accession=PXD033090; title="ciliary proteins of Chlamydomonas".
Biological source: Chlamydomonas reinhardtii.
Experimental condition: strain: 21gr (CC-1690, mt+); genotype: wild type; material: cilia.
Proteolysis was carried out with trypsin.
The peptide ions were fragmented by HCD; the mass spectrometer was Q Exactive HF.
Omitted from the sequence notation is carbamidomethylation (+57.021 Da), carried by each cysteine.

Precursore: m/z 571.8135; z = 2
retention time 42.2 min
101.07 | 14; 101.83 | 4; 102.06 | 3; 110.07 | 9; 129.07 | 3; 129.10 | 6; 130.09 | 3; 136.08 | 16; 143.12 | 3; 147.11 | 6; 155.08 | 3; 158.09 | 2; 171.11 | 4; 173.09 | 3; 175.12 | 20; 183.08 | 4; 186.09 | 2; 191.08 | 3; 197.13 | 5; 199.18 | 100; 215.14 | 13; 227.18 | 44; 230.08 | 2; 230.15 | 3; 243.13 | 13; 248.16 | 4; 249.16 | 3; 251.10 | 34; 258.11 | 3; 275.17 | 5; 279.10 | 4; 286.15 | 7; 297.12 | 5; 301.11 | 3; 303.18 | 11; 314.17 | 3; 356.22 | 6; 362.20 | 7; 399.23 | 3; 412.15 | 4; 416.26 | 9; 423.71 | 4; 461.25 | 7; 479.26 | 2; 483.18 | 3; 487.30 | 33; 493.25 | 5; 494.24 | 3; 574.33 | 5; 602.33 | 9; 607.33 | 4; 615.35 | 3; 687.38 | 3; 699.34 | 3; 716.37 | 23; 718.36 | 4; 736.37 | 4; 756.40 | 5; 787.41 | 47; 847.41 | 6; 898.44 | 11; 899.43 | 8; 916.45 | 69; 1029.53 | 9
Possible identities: {"LLEANDALQR": "confident"}
Molecular formula: C48H83N15O17; Calculated mass: 1141.6091 Da; Precursor error: +2.9 ppm; Explained intensity: 70%; Backbone bonds with an ion: 9 of 9; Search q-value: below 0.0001; Protein match: CCDC113/CCDC96 coiled-coil domain-containing protein (CHLRE_03g160050v5, A0A2K3DWC0); Protein's organism: Chlamydomonas reinhardtii; Neutral mass: 1141.612 Da; Order taken from the database: none
What each peak is: imm(Q) at 101.07, imm(E) at 102.06, y1-NH3 at 158.09, y1 at 175.12, int AN at 186.09, a2 at 199.18, int LE-CO at 215.14, b2 at 227.18, int ND at 230.08, int LE at 243.13, y2-NH3 at 286.15, int AND at 301.11, y2 at 303.18, int LEA at 314.17, b3 at 356.22, y3-NH3 at 399.23, y3 at 416.26, y4 at 487.30, y5 at 602.33, y6-NH3 at 699.34, y6 at 716.37, y7 at 787.41, y8-H2O at 898.44, y8-NH3 at 899.43, y8 at 916.45, y9 at 1029.53